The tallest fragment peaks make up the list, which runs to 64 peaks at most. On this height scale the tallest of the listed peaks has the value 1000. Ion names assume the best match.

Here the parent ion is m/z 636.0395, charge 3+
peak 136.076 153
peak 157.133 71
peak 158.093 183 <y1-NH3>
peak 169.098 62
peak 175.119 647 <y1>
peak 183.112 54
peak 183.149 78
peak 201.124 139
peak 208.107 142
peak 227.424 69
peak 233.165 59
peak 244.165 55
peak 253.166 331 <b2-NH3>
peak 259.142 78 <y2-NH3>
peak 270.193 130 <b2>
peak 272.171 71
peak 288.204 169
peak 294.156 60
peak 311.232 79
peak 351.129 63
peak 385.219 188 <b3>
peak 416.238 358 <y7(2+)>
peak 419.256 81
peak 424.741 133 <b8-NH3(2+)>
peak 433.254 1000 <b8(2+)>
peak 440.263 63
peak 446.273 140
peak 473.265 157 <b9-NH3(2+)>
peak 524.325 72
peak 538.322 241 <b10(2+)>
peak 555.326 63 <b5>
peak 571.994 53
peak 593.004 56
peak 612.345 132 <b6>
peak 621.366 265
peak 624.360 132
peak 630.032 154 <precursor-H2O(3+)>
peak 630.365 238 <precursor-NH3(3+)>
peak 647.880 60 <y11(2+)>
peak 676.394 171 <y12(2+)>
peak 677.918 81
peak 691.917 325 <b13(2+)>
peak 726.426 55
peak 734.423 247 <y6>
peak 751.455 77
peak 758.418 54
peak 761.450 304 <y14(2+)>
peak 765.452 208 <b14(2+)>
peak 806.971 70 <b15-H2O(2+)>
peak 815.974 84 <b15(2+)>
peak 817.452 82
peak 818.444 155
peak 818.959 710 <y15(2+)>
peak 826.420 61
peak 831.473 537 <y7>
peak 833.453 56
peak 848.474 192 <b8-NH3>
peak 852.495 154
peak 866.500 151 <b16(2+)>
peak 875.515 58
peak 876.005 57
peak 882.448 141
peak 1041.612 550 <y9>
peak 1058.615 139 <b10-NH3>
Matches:
#1 LRDGIGPRPLPPLFTTR (99%)
Precursor error: +1.0 ppm; Backbone bonds with an ion: 11 of 16; Organism: Myxococcus xanthus; Observed mass: 1905.097 Da; Order not shown by the fragments: L1-R2, G4-I5, P7-R8, P9-L10, P12-L13

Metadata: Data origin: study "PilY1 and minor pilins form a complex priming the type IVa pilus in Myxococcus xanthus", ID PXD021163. This one is from Myxococcus xanthus DK 1622. Sample details: strain: DK1622 derivative. The peptides result from digestion with trypsin. Run on Q Exactive.